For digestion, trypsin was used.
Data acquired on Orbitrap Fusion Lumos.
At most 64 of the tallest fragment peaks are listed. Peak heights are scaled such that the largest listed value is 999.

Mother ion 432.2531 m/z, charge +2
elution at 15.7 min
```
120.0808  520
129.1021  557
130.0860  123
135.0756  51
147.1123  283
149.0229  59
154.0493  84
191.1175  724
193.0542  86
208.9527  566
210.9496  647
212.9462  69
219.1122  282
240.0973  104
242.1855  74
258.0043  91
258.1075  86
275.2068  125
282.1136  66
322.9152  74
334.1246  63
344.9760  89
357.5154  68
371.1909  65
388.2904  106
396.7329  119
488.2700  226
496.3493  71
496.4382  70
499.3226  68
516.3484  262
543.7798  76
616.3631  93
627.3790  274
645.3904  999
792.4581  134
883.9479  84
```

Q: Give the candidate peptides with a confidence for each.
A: AFEQLKK (confidence 99%)

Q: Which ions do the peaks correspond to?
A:
mz,ion
120.08,imm(F)
129.10,y1-H2O+
130.09,y1-NH3+
147.11,y1+
191.12,a2+
219.11,b2+
240.10,int. EQ-H2O
242.19,int. LK
258.11,int. EQ
275.21,y2+
371.19,int. EQL
388.29,y3+
396.73,y6++
499.32,y4-NH3+
516.35,y4+
627.38,y5-H2O+
645.39,y5+
792.46,y6+

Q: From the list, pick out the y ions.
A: y1, y2, y3, y4, y5 and y6.

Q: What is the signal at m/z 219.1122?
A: The identity of the m/z 219.1122 peak is b2+: the first 2 residues (AF), charge 1+.